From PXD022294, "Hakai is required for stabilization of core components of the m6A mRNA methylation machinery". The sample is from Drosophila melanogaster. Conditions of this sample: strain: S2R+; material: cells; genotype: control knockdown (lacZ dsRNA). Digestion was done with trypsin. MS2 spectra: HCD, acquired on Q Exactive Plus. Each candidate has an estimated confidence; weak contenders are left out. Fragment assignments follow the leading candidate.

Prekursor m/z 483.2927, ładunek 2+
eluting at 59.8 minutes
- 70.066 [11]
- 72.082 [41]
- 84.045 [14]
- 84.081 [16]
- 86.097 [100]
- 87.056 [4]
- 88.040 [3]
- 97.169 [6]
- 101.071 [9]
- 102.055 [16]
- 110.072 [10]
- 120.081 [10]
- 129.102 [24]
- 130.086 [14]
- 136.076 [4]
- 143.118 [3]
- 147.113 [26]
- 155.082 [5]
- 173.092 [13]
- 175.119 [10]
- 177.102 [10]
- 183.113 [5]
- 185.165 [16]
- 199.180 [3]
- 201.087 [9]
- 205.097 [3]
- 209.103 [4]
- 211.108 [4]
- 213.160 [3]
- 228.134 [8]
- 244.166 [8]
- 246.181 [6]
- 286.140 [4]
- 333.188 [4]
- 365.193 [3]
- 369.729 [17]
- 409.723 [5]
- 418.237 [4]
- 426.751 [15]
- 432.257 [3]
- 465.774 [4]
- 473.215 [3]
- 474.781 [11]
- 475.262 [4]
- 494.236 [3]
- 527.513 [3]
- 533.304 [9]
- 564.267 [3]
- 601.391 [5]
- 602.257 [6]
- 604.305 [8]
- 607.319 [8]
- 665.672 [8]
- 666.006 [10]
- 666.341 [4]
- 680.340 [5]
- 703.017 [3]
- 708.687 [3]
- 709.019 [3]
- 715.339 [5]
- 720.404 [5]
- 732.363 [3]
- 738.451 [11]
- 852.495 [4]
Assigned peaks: 147.113: y1 +K, 246.181: y2 +V, 601.391: y5 +ELL, 738.451: y6 +H, 369.729: y6++, 852.495: y7 +N, 426.751: y7++, 228.134: b2 +IN, 365.193: b3 +H, 494.236: b4 +E, 607.319: b5 +L, 720.404: b6 +L, 129.102: y1-H2O, 130.086: y1-NH3, 418.237: y7-NH3++, 211.108: b2-NH3, 474.781: precursor-NH3++, 185.165: int(LV-CO), 213.160: int(LV), 72.082: V immonium, 84.045: E-H2O immonium, 84.081: K-NH3 immonium, 86.097: L/I immonium, 87.056: N immonium, 102.055: E immonium, 110.072: H immonium
Candidates:
1. INHELLVK - 0.99
PTMs: none
Chemical formula: C44H76N12O12
Theoretical neutral mass: 964.5706 Da
Mass error: +0.3 ppm
Share of listed intensity explained: 64%
Neutral mass: 964.571 Da